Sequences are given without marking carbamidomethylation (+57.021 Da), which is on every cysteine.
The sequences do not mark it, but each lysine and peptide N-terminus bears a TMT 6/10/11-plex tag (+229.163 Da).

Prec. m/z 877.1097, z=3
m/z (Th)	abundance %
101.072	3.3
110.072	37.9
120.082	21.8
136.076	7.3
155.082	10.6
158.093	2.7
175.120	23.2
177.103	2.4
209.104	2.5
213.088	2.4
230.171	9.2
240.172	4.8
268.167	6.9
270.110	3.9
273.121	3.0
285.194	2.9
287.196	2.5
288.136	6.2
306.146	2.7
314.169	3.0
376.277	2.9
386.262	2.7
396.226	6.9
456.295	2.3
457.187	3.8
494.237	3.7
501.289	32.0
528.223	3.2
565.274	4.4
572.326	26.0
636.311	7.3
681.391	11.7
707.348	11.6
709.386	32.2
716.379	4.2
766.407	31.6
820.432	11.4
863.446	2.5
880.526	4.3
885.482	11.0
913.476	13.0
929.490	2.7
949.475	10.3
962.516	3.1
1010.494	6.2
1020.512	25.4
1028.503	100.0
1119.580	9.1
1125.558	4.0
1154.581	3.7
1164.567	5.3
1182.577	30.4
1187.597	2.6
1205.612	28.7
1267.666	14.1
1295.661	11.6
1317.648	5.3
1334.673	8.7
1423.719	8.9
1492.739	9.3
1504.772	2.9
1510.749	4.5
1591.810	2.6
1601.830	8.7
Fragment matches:
175.120 y1
494.237 y4
565.274 y5
636.311 y6
707.348 y7
820.432 y8
949.475 y9
1020.512 y10
1119.580 y11
1334.673 y13
1504.772 y15
1601.830 y16
287.196 b1
386.262 b2
501.289 b3
572.326 b4
709.386 b5
766.407 b6
913.476 b7
1028.503 b8
1125.558 b9
1182.577 b10
1295.661 b11
1423.719 b12
1510.749 b13
158.093 y1-17
273.121 y2-17
1317.648 y13-17
1010.494 b8-18
1164.567 b10-18
1492.739 b13-18
1591.810 b14-18
681.391 a5
885.482 a7
1154.581 a10
1267.666 a11
155.082 int PG
209.104 int AH
213.088 int DP
268.167 int PGL
270.110 int DPG
314.169 int AEL
396.226 int PGLQ
457.187 int HGFD
101.072 imm(Q)
110.072 imm(H)
120.082 imm(F)
230.171 whole tag
Suggested sequence: GVDAHGFDPGLQSVAELAAAGFDR [0.99]
Elemental formula: C113[13C]4H178N31[15N]O37
Calculated mass: 2628.3135 Da
Mass error: -2.4 ppm
Backbone bonds with an ion: 21 of 23
Protein: D-alanine--D-alanine ligase (ddl, Q0K6M6)
Species: Cupriavidus necator
Measured neutral mass: 2628.307 Da

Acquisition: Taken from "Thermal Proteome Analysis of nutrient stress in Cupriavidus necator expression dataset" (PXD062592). Species: Cupriavidus necator H16. Recorded for this sample: strain: H16; material: cells. The peptides come from proteins digested with trypsin. The experiment used Q Exactive as its mass spectrometer. Fragment peaks have been charge-reduced to 1+ wherever their charge could be determined.